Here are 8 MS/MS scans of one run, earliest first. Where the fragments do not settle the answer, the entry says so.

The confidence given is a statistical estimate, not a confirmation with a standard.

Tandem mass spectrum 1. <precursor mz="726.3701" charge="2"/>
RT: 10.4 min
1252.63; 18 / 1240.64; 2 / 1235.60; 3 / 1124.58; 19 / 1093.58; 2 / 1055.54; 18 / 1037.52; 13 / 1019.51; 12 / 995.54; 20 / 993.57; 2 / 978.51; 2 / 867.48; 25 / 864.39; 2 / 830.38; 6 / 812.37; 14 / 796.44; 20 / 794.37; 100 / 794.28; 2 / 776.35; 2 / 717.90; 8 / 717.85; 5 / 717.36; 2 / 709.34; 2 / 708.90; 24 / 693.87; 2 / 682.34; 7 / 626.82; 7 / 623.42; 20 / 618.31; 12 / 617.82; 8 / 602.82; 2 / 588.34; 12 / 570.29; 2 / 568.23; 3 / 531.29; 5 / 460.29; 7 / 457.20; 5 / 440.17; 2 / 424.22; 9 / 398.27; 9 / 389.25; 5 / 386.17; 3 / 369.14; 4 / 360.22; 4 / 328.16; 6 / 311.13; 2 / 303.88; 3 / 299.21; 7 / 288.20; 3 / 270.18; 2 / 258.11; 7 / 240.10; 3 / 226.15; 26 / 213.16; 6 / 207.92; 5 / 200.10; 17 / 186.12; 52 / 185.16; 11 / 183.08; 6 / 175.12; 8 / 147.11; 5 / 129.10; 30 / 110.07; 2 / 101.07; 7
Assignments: none made
Top candidate: none found
Measured neutral mass: 1450.726 Da

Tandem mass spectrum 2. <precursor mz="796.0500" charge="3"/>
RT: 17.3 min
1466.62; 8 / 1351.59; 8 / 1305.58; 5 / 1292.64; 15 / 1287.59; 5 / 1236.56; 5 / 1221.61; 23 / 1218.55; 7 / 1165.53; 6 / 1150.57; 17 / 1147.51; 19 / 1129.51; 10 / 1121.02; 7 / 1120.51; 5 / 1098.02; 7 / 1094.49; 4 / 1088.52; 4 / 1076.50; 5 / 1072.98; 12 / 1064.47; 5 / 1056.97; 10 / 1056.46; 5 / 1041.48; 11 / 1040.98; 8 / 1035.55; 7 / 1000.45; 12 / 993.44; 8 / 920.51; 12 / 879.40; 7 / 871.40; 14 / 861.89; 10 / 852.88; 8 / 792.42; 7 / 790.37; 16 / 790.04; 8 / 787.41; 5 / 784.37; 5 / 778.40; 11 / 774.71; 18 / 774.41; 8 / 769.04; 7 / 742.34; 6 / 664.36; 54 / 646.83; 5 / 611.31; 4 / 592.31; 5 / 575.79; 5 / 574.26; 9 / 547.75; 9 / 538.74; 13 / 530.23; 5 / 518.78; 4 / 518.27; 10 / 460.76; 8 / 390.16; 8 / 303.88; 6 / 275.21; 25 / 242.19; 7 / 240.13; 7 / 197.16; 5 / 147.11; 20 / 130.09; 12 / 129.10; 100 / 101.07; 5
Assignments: none made
Top candidate: unassigned
Measured neutral mass: 2385.128 Da

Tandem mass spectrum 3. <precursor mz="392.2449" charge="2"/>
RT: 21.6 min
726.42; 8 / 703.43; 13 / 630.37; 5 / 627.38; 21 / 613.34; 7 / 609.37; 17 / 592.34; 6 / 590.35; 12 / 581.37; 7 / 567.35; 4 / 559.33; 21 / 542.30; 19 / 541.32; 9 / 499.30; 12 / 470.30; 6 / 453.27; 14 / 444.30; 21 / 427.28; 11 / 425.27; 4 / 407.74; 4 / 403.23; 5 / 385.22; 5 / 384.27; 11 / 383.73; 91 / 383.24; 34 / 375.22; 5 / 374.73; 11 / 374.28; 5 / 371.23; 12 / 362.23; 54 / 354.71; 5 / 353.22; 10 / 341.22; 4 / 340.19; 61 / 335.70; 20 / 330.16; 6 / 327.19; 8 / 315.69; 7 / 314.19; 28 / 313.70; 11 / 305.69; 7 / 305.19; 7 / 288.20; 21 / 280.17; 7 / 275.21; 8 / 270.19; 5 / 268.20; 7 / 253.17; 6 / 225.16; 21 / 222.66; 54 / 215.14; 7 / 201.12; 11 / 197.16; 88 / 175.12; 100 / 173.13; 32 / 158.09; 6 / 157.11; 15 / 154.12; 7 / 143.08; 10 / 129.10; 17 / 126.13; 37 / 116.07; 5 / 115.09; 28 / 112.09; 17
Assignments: none made
Top candidate: no confident match
Measured neutral mass: 782.475 Da

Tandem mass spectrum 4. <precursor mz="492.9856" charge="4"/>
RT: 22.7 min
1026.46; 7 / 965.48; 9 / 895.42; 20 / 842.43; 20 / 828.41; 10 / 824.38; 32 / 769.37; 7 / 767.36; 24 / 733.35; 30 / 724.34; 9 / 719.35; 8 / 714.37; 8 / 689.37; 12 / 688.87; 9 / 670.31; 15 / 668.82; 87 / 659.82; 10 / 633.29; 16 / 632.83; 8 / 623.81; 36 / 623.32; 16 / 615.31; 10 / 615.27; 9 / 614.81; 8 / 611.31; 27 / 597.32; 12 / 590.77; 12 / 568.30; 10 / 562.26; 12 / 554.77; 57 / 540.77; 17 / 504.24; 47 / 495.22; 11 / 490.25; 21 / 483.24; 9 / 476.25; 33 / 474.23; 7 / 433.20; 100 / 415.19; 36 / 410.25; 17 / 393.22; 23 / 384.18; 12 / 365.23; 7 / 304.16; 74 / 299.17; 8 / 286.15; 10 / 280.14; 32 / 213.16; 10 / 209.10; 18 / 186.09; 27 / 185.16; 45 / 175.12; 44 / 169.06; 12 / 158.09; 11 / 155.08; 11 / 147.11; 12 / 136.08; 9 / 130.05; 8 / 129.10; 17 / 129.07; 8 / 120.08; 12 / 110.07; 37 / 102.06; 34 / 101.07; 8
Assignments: none made
Top candidate: not identified
Measured neutral mass: 1967.913 Da

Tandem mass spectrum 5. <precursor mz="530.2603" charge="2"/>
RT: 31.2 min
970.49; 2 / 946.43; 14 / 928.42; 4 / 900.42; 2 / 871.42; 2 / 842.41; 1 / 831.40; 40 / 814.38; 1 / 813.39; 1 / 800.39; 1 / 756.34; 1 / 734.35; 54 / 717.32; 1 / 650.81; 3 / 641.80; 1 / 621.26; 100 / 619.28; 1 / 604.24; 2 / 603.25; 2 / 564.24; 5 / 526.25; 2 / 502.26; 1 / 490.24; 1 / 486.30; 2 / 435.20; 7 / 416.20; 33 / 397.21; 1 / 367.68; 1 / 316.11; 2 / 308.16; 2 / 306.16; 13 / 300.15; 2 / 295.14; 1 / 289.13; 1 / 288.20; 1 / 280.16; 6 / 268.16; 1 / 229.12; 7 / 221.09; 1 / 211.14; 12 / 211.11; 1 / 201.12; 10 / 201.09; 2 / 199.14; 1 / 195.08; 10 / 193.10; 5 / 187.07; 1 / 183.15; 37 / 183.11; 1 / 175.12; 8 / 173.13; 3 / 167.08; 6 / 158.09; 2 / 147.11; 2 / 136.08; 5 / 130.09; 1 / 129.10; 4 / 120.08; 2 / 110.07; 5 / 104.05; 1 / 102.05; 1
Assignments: none made
Top candidate: not identified
Measured neutral mass: 1058.506 Da

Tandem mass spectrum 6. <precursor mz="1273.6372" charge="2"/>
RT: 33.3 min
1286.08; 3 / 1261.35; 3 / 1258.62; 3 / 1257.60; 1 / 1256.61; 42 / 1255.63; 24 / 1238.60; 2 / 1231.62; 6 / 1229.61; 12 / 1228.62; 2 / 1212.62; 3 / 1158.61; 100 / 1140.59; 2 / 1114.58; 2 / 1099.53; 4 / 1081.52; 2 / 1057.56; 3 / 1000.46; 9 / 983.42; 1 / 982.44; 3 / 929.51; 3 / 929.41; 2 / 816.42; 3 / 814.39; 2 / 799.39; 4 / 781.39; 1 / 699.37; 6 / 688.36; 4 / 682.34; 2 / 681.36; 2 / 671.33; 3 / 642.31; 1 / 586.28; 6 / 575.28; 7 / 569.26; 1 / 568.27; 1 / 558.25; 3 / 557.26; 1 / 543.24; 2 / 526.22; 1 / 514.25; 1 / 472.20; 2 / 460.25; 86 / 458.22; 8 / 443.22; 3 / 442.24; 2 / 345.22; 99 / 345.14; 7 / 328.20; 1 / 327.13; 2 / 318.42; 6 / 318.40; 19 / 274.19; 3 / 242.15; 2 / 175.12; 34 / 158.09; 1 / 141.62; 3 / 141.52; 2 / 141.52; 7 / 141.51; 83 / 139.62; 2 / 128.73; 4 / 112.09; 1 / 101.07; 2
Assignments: none made
Top candidate: unknown
Measured neutral mass: 2545.260 Da

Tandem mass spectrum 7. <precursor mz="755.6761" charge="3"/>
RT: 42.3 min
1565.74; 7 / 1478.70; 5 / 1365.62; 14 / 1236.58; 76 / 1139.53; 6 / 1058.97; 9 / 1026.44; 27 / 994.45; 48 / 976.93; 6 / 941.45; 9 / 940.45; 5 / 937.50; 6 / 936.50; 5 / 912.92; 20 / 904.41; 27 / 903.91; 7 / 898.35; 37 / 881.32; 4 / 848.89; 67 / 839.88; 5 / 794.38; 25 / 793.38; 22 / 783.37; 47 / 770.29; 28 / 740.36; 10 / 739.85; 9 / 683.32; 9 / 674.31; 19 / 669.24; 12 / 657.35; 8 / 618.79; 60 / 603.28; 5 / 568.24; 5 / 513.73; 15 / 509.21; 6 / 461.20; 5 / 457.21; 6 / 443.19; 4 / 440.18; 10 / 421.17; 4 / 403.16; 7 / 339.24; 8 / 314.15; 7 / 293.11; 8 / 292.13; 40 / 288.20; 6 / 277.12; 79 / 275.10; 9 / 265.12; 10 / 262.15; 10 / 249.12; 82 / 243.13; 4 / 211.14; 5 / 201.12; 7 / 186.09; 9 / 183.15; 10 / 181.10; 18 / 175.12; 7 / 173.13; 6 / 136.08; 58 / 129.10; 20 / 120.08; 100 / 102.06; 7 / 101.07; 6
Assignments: none made
Top candidate: not identified
Measured neutral mass: 2264.006 Da

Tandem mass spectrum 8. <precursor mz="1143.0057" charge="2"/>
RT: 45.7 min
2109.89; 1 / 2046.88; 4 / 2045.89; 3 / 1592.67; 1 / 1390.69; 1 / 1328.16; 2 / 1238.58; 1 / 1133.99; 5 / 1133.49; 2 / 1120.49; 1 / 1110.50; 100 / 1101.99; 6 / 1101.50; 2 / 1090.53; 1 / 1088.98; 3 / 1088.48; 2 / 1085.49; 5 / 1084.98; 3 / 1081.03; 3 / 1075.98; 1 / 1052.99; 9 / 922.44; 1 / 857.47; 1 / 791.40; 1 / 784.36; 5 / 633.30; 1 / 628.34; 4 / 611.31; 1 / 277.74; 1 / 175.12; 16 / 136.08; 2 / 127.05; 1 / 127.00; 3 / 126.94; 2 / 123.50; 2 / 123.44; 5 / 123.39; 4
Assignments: none made
Top candidate: unidentified
Measured neutral mass: 2283.997 Da

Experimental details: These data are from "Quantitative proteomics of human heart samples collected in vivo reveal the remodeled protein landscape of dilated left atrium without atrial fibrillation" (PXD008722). In terms of species, the sample is from Homo sapiens. Recorded for this sample: material: right atrium biopsy; clinical group: mitral valve regurgitation; fraction: 12. The proteins were cleaved with trypsin. Instrument: Q Exactive; fragmentation: HCD.